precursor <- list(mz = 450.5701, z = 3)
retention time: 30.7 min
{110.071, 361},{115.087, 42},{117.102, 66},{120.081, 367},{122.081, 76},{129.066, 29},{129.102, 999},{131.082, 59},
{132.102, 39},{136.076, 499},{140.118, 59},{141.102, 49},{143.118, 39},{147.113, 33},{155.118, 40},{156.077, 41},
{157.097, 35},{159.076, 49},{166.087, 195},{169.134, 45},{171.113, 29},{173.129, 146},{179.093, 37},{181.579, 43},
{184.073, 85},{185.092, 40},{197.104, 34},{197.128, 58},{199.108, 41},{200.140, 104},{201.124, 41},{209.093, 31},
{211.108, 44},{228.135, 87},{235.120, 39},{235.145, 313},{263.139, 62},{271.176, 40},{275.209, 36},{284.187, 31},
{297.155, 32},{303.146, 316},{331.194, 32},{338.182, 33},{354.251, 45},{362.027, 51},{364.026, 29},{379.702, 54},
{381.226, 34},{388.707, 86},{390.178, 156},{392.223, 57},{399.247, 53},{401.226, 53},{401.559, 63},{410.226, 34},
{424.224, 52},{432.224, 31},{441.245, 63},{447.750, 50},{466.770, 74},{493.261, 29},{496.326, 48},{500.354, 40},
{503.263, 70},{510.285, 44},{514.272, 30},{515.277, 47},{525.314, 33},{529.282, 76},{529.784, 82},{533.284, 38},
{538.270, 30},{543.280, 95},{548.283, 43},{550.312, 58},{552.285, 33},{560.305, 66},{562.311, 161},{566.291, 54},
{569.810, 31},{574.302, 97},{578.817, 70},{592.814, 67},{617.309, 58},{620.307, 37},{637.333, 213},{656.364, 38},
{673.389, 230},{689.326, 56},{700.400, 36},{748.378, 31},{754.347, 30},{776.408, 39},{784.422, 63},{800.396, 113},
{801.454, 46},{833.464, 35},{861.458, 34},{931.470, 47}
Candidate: VYRNKDALSHF
Match confidence: high, 99%
Chemical formula: C61H92N18O17
Precursor error: -0.2 ppm
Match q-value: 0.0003
Protein: Complex I assembly factor TIMMDC1, mitochondrial (TIMMDC1, Q9NPL8)
Protein positions: 158-168
Organism: Homo sapiens
Assigned peaks:
- immonium H, 110.071
- immonium F, 120.081
- immonium Y, 136.076
- y1, 166.087
- a2, 235.145
- b2, 263.139
- y2, 303.146
- b5++, 331.194
- internal LSH, 338.182
- b6-H2O++, 379.702
- b6++, 388.707
- y3, 390.178
- internal RNK, 399.247
- b3-H2O, 401.226
- b7++, 424.224
- y4, 503.263
- internal RNKD, 514.272
- b4-H2O, 515.277
- b4, 533.284
- internal YRNK, 562.311
- y5, 574.302
- b10++, 592.814
- y10-NH3++, 617.309
- y6, 689.326
- b6, 776.408
- y7-NH3, 800.396
- y8, 931.470

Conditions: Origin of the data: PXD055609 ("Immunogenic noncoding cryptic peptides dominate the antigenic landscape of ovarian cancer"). The sample was sourced from Homo sapiens. Experimental condition: clinical group: metastatic ovarian cancer; extract: HLA class I immunopeptidome. The peptides were analyzed without enzymatic digestion. The fragmentation method was HCD, and the measurements were made on Orbitrap Eclipse.